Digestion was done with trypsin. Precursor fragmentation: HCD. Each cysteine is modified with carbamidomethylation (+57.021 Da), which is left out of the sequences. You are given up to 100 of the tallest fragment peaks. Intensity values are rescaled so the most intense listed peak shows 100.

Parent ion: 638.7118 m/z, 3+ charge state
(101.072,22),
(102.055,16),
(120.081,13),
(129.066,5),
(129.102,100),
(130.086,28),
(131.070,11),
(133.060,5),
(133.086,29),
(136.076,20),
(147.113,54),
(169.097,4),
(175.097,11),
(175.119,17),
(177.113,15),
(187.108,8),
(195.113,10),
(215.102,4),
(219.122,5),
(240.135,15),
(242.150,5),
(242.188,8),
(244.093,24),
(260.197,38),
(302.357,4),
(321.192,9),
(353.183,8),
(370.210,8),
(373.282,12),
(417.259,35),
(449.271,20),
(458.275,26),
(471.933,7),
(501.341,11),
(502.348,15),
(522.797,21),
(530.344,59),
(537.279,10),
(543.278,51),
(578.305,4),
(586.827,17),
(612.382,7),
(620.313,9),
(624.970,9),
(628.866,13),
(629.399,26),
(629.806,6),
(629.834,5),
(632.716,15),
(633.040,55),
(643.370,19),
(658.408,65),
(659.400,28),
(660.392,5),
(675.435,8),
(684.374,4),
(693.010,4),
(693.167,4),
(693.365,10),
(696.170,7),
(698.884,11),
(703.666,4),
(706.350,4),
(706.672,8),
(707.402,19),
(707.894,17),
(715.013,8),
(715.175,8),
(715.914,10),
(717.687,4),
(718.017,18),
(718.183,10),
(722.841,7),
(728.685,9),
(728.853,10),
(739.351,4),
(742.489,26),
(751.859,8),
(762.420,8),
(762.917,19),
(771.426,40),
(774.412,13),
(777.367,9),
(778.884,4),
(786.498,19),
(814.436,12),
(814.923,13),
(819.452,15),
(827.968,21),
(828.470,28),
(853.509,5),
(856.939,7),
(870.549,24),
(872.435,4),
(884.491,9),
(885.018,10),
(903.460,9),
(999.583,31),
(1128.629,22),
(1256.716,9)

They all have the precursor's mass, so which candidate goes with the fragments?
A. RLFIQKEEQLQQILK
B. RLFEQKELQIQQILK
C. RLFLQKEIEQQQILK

A
Match counts for b and y ions: 22 for A, 14 for B and 18 for C.

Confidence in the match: confident
Peak annotations: Q immonium (101.072); E immonium (102.055); F immonium (120.081); y1-H2O (129.102); y1-NH3 (130.086); y1 (147.113); int IQ (242.150); y2-H2O (242.188); y2 (260.197); b5-NH3++ (321.192); int QLQ (370.210); y3 (373.282); b3 (417.259); b7-H2O++ (449.271); b7++ (458.275); y4 (501.341); a4 (502.348); b8++ (522.797); b4 (530.344); b9-NH3++ (578.305); b9++ (586.827); y10++ (628.866); y5 (629.399); parent-H2O+++ (632.716); parent-NH3+++ (633.040); b10++ (643.370); b5 (658.408); y11-NH3++ (684.374); b11-NH3++ (698.884); b11++ (707.402); y6 (742.489); b12-H2O++ (762.420); b12-NH3++ (762.917); b12++ (771.426); b6 (786.498); b13-NH3++ (819.452); b13++ (827.968); b13++ isotope (828.470); y7-NH3 (853.509); y7 (870.549); y8 (999.583); y9 (1128.629); y10 (1256.716)